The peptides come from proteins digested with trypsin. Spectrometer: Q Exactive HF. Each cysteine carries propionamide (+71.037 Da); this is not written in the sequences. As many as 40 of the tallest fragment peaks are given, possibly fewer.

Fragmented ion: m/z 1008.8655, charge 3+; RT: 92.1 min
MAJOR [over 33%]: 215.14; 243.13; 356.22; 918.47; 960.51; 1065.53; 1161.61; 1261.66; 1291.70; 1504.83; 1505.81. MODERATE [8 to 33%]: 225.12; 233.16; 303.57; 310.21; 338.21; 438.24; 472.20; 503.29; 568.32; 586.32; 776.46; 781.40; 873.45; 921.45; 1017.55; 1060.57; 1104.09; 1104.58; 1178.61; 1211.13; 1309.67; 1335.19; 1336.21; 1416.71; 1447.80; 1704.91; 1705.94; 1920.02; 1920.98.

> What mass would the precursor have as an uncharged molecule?
3023.575 Da, where the mass equals 3 times (m/z − 1.00728).

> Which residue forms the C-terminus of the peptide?
Lysine (K)

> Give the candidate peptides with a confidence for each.
ELLFTVDSSISQSIGGVILFHETLYQK
Reliability: secure, 99%
Lower-ranked matches: n/a

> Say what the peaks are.
215.14 a2 | 225.12 b2-18 | 243.13 b2 | 338.21 b3-18 | 356.22 b3 | 438.24 y3 | 503.29 b4 | 586.32 b5-18 | 781.40 y6 | 918.47 y7 | 960.51 y17(2+) | 1060.57 y19(2+) | 1065.53 y8 | 1104.09 y20(2+) | 1161.61 y21(2+) | 1178.61 y9 | 1211.13 y22(2+) | 1261.66 y23(2+) | 1291.70 y10 | 1335.19 y24(2+) | 1447.80 y12 | 1504.83 y13 | 1704.91 y15 | 1920.02 y17